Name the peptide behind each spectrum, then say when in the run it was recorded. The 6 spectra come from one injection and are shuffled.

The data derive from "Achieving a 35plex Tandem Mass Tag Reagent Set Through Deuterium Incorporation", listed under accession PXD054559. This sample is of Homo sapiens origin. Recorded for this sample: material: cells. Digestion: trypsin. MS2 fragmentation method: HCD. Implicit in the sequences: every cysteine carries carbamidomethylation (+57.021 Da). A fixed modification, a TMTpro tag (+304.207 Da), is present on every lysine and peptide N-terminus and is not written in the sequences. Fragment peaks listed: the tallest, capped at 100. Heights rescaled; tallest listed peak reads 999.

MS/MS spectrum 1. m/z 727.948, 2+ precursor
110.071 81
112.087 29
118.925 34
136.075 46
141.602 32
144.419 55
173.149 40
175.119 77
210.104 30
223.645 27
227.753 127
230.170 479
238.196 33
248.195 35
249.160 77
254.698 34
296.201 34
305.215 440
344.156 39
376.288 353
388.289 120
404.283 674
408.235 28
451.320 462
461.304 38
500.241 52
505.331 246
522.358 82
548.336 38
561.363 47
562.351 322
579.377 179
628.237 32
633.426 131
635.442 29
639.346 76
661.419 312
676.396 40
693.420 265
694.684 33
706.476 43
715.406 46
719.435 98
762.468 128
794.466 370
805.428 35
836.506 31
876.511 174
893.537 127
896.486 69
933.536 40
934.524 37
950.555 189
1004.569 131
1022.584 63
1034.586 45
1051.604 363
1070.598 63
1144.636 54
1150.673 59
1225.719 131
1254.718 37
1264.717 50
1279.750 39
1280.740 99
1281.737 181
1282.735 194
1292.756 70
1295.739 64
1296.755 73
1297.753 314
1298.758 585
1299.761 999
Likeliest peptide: VTGVTNQK - almost certain, 99%
Assignments: 305.22 = cleaved tag; 344.16 = int. TNQ; 376.29 = a1; 404.28 = b1; 451.32 = y1; 505.33 = b2; 562.35 = b3; 579.38 = y2; 633.43 = a4; 661.42 = b4; 676.40 = y3-NH3; 693.42 = y3; 719.44 = parent-NH3^2; 762.47 = b5; 794.47 = y4; 876.51 = b6; 893.54 = y5; 933.54 = y6-NH3; 950.56 = y6; 1004.57 = b7; 1034.59 = y7-NH3; 1051.60 = y7
tR = 22.8 min

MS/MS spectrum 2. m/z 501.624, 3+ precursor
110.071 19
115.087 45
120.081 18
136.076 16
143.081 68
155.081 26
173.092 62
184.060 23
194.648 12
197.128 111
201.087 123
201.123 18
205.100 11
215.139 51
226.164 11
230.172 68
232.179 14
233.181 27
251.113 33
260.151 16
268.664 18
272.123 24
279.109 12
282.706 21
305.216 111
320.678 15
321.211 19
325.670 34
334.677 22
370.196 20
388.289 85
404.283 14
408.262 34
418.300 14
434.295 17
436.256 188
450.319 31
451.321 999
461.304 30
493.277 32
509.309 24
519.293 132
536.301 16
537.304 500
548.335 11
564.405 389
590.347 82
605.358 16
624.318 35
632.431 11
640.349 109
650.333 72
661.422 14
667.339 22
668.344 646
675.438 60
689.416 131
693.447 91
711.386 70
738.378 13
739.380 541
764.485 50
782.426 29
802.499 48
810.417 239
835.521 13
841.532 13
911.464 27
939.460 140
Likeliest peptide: MTMAAEIK - almost certain, 99%
Assignments: 115.09 = int. AA-CO; 143.08 = int. AA; 173.09 = int. AE-CO; 201.09 = int. AE; 226.16 = y1^2; 272.12 = int. AAE; 282.71 = y2^2; 305.22 = cleaved tag; 408.26 = a1; 434.30 = y1-NH3; 436.26 = b1; 451.32 = y1; 509.31 = a2; 519.29 = b2-H2O; 537.30 = b2; 564.41 = y2; 640.35 = a3; 650.33 = b3-H2O; 668.34 = b3; 675.44 = y3-H2O; 693.45 = y3; 711.39 = a4; 739.38 = b4; 764.49 = y4; 782.43 = a5; 810.42 = b5; 835.52 = y5; 911.46 = a6; 939.46 = b6
tR = 49.9 min

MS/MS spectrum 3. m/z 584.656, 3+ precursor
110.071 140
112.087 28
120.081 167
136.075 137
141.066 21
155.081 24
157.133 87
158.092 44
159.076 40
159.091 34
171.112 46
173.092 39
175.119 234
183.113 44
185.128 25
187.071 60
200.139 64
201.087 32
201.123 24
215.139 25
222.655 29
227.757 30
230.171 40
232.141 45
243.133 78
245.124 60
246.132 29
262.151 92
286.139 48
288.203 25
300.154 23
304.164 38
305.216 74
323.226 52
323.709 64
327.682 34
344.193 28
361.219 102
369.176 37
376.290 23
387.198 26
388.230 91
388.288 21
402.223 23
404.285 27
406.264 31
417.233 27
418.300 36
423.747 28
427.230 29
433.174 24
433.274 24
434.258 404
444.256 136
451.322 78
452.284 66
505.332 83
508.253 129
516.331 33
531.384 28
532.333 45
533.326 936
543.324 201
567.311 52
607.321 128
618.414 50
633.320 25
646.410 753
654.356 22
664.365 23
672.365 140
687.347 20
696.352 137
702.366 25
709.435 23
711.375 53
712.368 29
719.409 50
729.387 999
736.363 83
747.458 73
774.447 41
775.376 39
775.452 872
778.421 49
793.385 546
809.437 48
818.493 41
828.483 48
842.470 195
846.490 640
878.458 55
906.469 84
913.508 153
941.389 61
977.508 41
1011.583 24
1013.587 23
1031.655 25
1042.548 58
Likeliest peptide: EVLEALGEVM[+15.9949]VSR - almost certain, 99%
Assignments: 112.09 = R-NH3 immonium; 157.13 = int. AL-CO; 158.09 = y1-NH3; 159.08 = int. GE-CO; 171.11 = int. LG; 173.09 = int. EA-CO; 175.12 = y1; 185.13 = int. AL; 187.07 = int. GE; 201.09 = int. EA; 215.14 = int. LE-CO; 243.13 = int. LE; 245.12 = y2-NH3; 262.15 = y2; 286.14 = int. GEV; 300.15 = int. LGE; 304.16 = y5^2; 305.22 = cleaved tag; 344.19 = y3-NH3; 361.22 = y3; 406.26 = a1; 433.17 = int. GEVM[+15.9949]; 434.26 = b1; 444.26 = y4-CH4SO; 505.33 = a2; 508.25 = y4; 533.33 = b2; 543.32 = y5-CH4SO; 607.32 = y5; 618.41 = a3; 646.41 = b3; 672.37 = y6-CH4SO; 729.39 = y7-CH4SO; 736.36 = y6; 747.46 = a4; 775.38 = y7-H2O; 775.45 = b4; 793.39 = y7; 818.49 = a5; 828.48 = b5-H2O; 842.47 = y8-CH4SO; 846.49 = b5; 906.47 = y8; 913.51 = y9-CH4SO; 977.51 = y9; 1042.55 = y10-CH4SO
tR = 74.5 min

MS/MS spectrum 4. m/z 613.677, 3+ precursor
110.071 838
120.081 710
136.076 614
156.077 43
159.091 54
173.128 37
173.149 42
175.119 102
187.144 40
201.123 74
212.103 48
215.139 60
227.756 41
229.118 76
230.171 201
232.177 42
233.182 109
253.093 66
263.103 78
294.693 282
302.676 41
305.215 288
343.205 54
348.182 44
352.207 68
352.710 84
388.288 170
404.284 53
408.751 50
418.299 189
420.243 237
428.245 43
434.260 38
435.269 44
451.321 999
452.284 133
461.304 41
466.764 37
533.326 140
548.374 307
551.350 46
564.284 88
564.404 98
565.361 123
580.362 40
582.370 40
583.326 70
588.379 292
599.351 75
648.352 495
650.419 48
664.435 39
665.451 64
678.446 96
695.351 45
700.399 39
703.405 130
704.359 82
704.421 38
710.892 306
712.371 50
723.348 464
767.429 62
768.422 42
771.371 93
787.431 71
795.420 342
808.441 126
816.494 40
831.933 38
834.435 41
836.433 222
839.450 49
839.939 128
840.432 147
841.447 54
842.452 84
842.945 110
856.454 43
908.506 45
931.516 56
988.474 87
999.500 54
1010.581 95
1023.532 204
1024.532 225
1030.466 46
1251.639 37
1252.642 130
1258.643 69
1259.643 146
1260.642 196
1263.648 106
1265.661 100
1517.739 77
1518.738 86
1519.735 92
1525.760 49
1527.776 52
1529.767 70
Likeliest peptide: LDDFLDLN[+0.9840]HK - almost certain, 99%
Assignments: 110.07 = H immonium; 120.08 = F immonium; 294.69 = y2^2; 305.22 = cleaved tag; 352.21 = y3^2; 408.75 = y4^2; 418.30 = b1; 451.32 = y1; 533.33 = b2; 588.38 = y2; 648.35 = b3; 703.41 = y3; 767.43 = a4; 795.42 = b4; 816.49 = y4; 908.51 = b5; 931.52 = y5; 1023.53 = b6; 1024.53 = b6 iso1; 1251.64 = b8
tR = 79.3 min

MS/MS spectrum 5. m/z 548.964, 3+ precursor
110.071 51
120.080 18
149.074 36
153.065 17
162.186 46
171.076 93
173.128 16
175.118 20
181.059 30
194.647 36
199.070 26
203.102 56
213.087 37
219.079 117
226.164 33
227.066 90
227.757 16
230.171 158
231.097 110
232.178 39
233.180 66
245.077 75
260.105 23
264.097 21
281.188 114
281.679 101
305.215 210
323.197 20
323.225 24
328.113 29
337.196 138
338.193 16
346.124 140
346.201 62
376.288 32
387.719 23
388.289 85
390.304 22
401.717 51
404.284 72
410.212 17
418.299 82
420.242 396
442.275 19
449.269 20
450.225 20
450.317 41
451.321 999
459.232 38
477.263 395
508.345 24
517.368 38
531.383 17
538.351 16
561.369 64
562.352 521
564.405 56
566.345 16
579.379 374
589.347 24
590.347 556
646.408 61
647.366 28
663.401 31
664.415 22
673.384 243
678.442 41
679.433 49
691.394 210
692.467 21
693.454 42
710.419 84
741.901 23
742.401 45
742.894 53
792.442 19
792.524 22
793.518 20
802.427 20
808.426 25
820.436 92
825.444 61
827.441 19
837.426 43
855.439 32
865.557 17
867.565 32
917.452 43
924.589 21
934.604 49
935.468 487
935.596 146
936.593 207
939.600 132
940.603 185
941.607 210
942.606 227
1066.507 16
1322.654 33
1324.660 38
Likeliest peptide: N[+0.9840]GLTEDMQK - almost certain, 99%
Assignments: 203.10 = int. TE-CO; 213.09 = int. TE-H2O; 226.16 = y1^2; 227.07 = int. ED-H2O; 231.10 = int. TE; 245.08 = int. ED; 260.11 = int. MQ; 281.68 = y2-NH3^2; 305.22 = cleaved tag; 328.11 = int. TED-H2O; 346.12 = int. TED; 420.24 = b1; 449.27 = a2; 451.32 = y1; 477.26 = b2; 561.37 = y2-H2O; 562.35 = a3; 579.38 = y2; 590.35 = b3; 663.40 = a4; 673.38 = b4-H2O; 691.39 = b4; 710.42 = y3; 792.44 = a5; 802.43 = b5-H2O; 808.43 = y4-NH3; 820.44 = b5; 825.44 = y4; 917.45 = b6-H2O; 935.47 = b6; 1066.51 = b7
tR = 34.8 min

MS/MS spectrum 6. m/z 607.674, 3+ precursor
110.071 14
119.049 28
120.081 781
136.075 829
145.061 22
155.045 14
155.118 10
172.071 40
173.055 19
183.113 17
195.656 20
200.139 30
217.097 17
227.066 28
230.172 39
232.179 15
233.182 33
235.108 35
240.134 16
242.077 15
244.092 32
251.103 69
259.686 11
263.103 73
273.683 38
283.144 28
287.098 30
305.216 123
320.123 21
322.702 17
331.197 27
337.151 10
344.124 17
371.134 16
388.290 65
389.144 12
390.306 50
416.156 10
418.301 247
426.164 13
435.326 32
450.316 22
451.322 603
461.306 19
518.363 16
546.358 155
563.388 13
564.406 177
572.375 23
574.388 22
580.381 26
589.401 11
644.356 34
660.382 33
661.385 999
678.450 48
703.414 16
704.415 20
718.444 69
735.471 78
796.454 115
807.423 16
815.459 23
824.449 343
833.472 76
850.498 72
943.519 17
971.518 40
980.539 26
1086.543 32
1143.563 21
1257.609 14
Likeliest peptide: LQDYFDGNLK - almost certain, 99%
Assignments: 120.08 = F immonium; 136.08 = Y immonium; 145.06 = int. DG-CO; 172.07 = int. GN; 173.06 = int. DG; 235.11 = int. FD-CO; 244.09 = int. QD; 263.10 = int. FD; 287.10 = int. DGN; 305.22 = cleaved tag; 320.12 = int. FDG; 390.31 = a1; 418.30 = b1; 426.16 = int. DYF; 451.32 = y1; 518.36 = a2; 546.36 = b2; 564.41 = y2; 644.36 = b3-NH3; 661.39 = b3; 678.45 = y3; 718.44 = y4-NH3; 735.47 = y4; 796.45 = a4; 807.42 = b4-NH3; 824.45 = b4; 833.47 = y5-NH3; 850.50 = y5; 943.52 = a5; 971.52 = b5; 980.54 = y6-NH3; 1086.54 = b6; 1143.56 = b7; 1257.61 = b8
tR = 70.4 min